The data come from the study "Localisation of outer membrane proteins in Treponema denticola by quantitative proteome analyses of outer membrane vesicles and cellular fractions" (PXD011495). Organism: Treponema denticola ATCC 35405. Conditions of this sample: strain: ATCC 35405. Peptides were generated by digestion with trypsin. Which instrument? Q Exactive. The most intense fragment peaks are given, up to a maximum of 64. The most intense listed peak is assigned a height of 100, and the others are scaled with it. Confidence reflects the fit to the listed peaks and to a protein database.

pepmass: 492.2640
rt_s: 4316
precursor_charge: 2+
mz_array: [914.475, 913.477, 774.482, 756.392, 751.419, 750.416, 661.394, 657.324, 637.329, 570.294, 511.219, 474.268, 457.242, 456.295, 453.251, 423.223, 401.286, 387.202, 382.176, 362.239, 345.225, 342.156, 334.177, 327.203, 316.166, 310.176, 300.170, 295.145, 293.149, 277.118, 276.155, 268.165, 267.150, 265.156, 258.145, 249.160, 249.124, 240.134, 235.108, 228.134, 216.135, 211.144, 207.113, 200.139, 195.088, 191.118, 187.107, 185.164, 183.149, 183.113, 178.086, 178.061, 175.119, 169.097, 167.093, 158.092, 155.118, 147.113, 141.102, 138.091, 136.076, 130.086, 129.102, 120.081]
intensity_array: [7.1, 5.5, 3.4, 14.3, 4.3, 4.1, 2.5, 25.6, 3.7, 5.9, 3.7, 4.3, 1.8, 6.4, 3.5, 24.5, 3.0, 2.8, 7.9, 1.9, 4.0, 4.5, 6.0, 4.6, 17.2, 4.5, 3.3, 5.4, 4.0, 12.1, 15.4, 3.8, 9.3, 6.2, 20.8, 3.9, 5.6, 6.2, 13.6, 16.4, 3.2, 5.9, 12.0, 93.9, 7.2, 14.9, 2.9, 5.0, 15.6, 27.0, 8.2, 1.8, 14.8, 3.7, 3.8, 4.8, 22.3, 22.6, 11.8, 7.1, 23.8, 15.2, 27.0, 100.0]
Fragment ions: y1 (147.11) | y2 (276.16) | y3 (423.22) | y4 (570.29) | y5 (657.32) | y6 (756.39) | b2 (228.13) | b3 (327.20) | y1-H2O (129.10) | y1-NH3 (130.09) | y2-H2O (258.15) | b3-NH3 (310.18) | a2 (200.14) | internal VS-H2O (169.10) | internal VS (187.11) | internal SF-CO (207.11) | internal SF (235.11) | internal FE-CO (249.12) | internal FF-CO (267.15) | internal FE (277.12) | internal FF (295.15) | internal VSF-H2O (316.17) | internal VSF (334.18) | internal SFF (382.18) | internal SFFE (511.22) | F immonium (120.08)
Leading candidate: NLVSFFEK, very strong
Modified residues: none | Formula: C47H70N10O13 | Backbone bonds with an ion: 6 of 7 | From protein: Beta-1,4-galactosyltransferase, putative (TDE_1430, Q73MS7) | Residues: 240-247 | Organism: Treponema denticola